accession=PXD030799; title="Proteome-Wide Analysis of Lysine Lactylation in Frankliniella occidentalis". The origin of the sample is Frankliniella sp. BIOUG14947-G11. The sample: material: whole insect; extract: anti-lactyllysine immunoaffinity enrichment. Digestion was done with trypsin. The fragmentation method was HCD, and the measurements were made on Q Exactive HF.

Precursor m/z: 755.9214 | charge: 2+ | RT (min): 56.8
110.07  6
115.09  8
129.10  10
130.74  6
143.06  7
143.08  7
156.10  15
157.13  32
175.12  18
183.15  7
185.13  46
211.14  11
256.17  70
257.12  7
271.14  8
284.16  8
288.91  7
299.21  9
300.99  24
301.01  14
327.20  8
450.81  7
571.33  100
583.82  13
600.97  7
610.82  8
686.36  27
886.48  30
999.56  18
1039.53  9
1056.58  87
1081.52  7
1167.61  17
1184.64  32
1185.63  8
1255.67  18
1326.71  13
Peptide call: ALAAQGLK(+72.02)DPWLR
Confidence: weak, 45%
Not ruled out: ALAAQGLK(+72.02)DPWIR (weak, 45%)
Observed mass: 1509.828 Da
Matched peaks, taking the likeliest candidate: 115.09 -> internal-AA-CO; 143.08 -> internal-AA; 157.13 -> a2; 175.12 -> y1; 185.13 -> b2; 256.17 -> b3; 257.12 -> internal-AQG; 271.14 -> internal-AAQ; 299.21 -> a4; 327.20 -> b4; 571.33 -> y4; 583.82 -> y9-H2O²⁺; 686.36 -> y5; 886.48 -> y6; 999.56 -> y7; 1056.58 -> y8; 1167.61 -> y9-NH3; 1184.64 -> y9; 1255.67 -> y10; 1326.71 -> y11